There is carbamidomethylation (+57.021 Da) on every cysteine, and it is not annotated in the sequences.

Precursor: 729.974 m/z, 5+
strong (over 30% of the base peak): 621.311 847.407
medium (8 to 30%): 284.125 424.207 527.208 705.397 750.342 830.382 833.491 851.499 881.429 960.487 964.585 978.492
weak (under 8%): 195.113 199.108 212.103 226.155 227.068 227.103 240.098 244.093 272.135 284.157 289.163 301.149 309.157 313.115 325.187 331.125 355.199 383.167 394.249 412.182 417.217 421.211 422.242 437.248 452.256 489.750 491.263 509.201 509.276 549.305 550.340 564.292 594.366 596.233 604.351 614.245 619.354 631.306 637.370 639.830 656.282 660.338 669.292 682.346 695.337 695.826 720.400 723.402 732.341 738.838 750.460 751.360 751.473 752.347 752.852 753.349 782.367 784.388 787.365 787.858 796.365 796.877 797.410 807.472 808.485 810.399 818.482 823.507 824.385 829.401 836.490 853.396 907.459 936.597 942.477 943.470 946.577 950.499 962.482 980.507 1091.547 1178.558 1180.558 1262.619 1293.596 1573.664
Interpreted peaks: y2 (289.16), y3 (417.22), y4 (564.29), y5 (621.31), y6 (750.34), y7 (847.41), y7++ (424.21), y8 (960.49), y9 (1091.55), y10 (1178.56), y11 (1293.60), b2 (226.16), b4 (437.25), b5 (550.34), b6 (637.37), b7 (750.46), b8 (851.50), b9 (964.59), y2-NH3 (272.14), y6-H2O (732.34), y7-H2O (829.40), y7-NH3 (830.38), y8-H2O (942.48), y8-NH3 (943.47), b6-H2O (619.35), b8-H2O (833.49), b9-H2O (946.58), a8 (823.51), int(PP) (195.11), int(PE-CO) (199.11), int(PN) (212.10), int(PE) (227.10), int(QD) (244.09), int(PGE) (284.13), int(TQA) (301.15), int(PPN) (309.16), int(QDS-H2O) (313.12), int(PNL) (325.19), int(QDS) (331.13), int(PEK) (355.20), int(PGEQ) (412.18), int(PPPE) (421.21), int(PPNL) (422.24), int(PPNLS) (509.28), int(PGEQD) (527.21), int(PPPEK) (549.31), int(PGEQDS) (614.25), int(PPEKET) (682.35)
Shortlist:
1. KPPNLSITIPPPEKETQAPGEQDSMLPEGFQNR: 99%
PTMs: none | Calculated mass: 3644.8145 Da | Explained intensity: 68% | Bonds covered: 17 of 32 | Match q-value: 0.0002 | Stretches of unproven order: K1-P2, P3-N4, P10-Q22, N32-R33

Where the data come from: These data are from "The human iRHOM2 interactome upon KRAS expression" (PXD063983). The biological source of the sample is Homo sapiens. Conditions of this sample: material: cells (anti-HA immunoprecipitate); genotype: HA-iRhom2 wild type; treatment: KRAS G12V expression; medium: DMEM high glucose with 10% FBS; extract: anti-HA pull-down, on-bead tryptic digest. Protease for the digest: trypsin. Setup: Q Exactive, HCD.